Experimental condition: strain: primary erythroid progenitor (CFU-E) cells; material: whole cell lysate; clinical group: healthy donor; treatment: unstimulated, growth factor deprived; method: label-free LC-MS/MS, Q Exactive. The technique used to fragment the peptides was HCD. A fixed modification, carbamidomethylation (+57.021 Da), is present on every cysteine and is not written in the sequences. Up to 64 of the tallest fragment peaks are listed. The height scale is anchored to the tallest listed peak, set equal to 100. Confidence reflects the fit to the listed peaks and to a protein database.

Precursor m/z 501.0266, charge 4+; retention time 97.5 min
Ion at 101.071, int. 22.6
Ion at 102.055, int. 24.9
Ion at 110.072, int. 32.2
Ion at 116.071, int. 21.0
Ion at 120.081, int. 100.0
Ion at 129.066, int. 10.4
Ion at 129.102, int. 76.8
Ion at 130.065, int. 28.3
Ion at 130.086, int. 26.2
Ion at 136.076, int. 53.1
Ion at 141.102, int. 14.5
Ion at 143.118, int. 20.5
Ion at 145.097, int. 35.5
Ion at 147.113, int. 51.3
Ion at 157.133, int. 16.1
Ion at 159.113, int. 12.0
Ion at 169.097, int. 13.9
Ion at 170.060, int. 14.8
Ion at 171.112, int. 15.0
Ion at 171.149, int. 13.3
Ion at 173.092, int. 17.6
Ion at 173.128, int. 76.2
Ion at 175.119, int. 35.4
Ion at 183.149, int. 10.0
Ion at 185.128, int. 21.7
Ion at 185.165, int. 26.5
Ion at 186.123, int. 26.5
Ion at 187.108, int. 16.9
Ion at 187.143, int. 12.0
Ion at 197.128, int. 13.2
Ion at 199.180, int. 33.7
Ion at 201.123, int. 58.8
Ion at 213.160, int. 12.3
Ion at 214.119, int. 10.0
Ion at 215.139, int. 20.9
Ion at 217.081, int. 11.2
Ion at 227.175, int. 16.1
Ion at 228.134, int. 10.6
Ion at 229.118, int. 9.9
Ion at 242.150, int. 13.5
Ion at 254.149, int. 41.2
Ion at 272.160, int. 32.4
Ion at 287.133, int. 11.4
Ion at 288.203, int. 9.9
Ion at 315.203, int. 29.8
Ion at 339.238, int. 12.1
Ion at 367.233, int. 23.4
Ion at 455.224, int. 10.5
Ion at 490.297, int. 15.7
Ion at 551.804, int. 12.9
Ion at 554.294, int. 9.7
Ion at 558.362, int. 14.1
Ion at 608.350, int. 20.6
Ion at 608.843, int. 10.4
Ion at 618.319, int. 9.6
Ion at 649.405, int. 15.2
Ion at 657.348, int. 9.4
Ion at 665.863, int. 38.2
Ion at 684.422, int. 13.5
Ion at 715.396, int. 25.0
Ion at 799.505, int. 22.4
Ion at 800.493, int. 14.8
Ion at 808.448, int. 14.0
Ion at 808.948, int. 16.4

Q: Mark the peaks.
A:
y_1 +K	147.113
y_3 +PA	315.203
y_9^2+	551.804
y_10^2+ +L	608.350
y_11^2+ +D	665.863
y_12^2+ +V	715.396
y_14^2+ +SV	808.448
b_2 +TA	173.092
b_3 +N	287.133
y_1-18	129.102
y_1-17	130.086
y_2-17	201.123
y_11-17^2+	657.348
b_5-18	455.224
b_6-18	554.294
a_2	145.097
immonium E	102.055
y_14^2+ isotope	808.948

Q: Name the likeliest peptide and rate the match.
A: {"TANVSVVDLTCRLEKPAK": "99%"}

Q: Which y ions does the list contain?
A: y1, y3, y9, y10, y11, y12 and y14.

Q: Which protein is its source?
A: Glyceraldehyde-3-phosphate dehydrogenase (GAPDH, P04406), residues 237 to 254.

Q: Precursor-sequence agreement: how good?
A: Theoretical m/z 501.0254; mass error +2.4 ppm.